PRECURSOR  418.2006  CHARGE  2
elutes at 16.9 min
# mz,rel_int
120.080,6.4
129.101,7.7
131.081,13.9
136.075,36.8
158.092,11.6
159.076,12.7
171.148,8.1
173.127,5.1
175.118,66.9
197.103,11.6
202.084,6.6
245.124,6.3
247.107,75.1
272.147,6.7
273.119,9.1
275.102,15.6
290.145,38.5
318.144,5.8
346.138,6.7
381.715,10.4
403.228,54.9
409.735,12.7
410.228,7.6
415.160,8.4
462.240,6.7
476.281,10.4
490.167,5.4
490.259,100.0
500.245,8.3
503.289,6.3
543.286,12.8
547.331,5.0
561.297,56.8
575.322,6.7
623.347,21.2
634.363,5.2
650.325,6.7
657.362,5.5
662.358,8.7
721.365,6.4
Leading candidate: [Acetyl]-MTADSLR
Assignment confidence: strong, 85%
PTMs: acetylation on the N-terminus
Calculated mass: 834.3906 Da
Matched intensity: 51%
Cleavages seen: 4 of 6
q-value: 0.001
From protein: Uncharacterized protein B0464.6 (B0464.6, Q03564)
Species: Caenorhabditis elegans
Precursor neutral mass: 834.387 Da
Ion assignments:
158.092,y1-NH3
175.118,y1
247.107,a2
272.147,y5-H2O++
275.102,b2
318.144,a3
346.138,b3
490.259,y4
543.286,y5-H2O
561.297,y5
662.358,y6

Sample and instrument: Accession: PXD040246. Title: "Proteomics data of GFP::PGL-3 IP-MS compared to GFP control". Species of origin: Caenorhabditis elegans. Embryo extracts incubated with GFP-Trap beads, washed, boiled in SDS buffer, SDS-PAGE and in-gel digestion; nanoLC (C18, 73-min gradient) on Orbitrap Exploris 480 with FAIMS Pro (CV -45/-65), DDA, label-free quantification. Conditions of this sample: material: embryos; treatment: heat stress (26 °C); extract: GFP-Trap immunoprecipitation. The digesting enzyme was trypsin. Spectra from Orbitrap Exploris 480, fragmentation method HCD.